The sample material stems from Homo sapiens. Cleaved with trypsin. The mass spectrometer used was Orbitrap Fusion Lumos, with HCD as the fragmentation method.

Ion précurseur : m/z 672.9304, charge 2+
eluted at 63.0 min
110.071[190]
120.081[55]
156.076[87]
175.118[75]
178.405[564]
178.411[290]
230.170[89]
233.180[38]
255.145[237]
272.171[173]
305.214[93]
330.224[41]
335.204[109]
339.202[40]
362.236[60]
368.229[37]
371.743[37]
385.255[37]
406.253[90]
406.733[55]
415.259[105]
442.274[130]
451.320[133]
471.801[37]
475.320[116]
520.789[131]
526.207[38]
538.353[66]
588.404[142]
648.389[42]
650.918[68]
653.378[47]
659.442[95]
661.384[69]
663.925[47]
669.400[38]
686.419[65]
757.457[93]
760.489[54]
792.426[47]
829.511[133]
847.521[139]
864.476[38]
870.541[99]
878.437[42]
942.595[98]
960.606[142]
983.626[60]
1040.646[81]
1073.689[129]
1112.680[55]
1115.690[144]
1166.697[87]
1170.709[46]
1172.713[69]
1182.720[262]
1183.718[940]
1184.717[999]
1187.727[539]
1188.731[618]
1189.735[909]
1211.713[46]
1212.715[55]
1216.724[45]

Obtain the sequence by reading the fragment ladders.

Neutral mass 1343.846 Da (precursor m/z 672.9304, 2+).

y ladder from the C-terminus, baseline water + proton = 19.018:
y1 175.118: +156.100 = R
y2 272.171: +97.053 = P
y3 385.255: +113.084 = L/I
y(n) 686.419: +301.164 = an open gap
y(n) 757.457: +71.038 = A
y(n) 870.541: +113.084 = L/I
y(n) 983.626: +113.085 = L/I
End of the y ladder to MH+: 361.23 = G with the terminal +304.21

From the N-terminus, the b series, with one proton (1.007) as its origin:
b1 362.236: +361.229 = G with the terminal +304.21
b2 475.320: +113.084 = L/I
b3 588.404: +113.084 = L/I
b4 659.442: +71.038 = A
b5 760.489: +101.047 = T
b6 847.521: +87.032 = S
b7 960.606: +113.085 = L/I
b8 1073.689: +113.083 = L/I
Subtracting water and the last b ion from MH+: 253.15 = a gap that could be P + R

Spectrum assigned to [TMTpro]-GLLATSLLPR (calc. 1343.846 Da). The steps do not tell L from I, so the letters chosen there are not shown by the ladders.

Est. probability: 0.99
Fragment matches: {"175.118": "y1", "255.145": "y2-NH3", "272.171": "y2", "305.214": "tag ion", "335.204": "y6-NH3++", "362.236": "b1", "368.229": "y3-NH3", "385.255": "y3", "415.259": "internal-TSLL", "475.320": "b2", "588.404": "b3", "659.442": "b4", "663.925": "prec-H2O++", "686.419": "y6", "757.457": "y7", "760.489": "b5", "829.511": "b6-H2O", "847.521": "b6", "870.541": "y8", "942.595": "b7-H2O", "960.606": "b7", "983.626": "y9", "1073.689": "b8"}